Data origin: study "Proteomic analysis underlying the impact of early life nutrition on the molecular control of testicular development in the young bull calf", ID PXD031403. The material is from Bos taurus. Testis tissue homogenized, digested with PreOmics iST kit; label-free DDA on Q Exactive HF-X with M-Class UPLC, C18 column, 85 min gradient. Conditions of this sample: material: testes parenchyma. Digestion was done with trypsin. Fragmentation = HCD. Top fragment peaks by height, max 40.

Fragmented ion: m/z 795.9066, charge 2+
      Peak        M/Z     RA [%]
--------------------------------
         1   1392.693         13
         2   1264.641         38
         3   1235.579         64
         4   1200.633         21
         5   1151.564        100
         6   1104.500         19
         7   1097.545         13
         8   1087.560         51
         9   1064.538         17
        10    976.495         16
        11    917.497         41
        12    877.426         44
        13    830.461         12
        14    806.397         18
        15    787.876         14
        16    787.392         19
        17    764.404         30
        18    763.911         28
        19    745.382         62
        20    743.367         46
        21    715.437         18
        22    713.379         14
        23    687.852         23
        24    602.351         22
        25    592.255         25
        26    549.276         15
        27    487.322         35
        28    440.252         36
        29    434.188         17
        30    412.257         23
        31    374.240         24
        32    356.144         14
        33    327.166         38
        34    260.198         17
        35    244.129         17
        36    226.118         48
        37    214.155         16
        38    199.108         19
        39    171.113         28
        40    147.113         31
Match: TPQISM(ox)SDIDLNLK
Estimated confidence: near certain, 99%
Modified residues: oxidation on M6 | Chemical formula: C67H115N17O25S | Precursor error: +1.0 ppm | Share of listed intensity explained: 68% | Cleavages seen: 13 of 13 | Protein match: AHNAK nucleoprotein (AHNAK, A0A3Q1NE82) | Protein positions: 4258-4271 | Neutral mass: 1589.799 Da | Residues the ladder does not order: none
Marked peaks: 147.113 = y1, 171.113 = a2, 199.108 = b2, 226.118 = internal PQ, 260.198 = y2, 327.166 = b3, 374.240 = y3, 412.257 = a4, 440.252 = b4, 487.322 = y4, 602.351 = y5, 687.852 = y12-H2O++, 713.379 = y13-CH4SO++, 715.437 = y6, 745.382 = y13++, 763.911 = precursor-CH4SO++, 787.392 = precursor-NH3++, 830.461 = y7, 917.497 = y8, 1064.538 = y9, 1087.560 = y10-CH4SO, 1104.500 = b10, 1151.564 = y10, 1264.641 = y11, 1392.693 = y12